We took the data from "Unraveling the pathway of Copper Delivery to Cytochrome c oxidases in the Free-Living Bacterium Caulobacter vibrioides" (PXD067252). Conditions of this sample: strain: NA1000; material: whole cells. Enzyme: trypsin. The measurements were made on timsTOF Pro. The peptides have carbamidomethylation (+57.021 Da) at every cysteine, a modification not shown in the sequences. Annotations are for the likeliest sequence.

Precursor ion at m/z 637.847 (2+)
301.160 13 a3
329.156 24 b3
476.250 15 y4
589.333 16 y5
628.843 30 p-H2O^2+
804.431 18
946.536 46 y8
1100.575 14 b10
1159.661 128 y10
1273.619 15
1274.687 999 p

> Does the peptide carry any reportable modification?
No modification to report.

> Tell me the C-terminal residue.
R, that is, arginine.

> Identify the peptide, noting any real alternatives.
DGRPFLITAER
Conf.: high

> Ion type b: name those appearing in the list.
b3 and b10.

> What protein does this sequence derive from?
LPS export ABC transporter periplasmic protein LptC (CCNA_01226, A0A0H3C7M2), residues 83 to 93.

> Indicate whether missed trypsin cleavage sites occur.
None.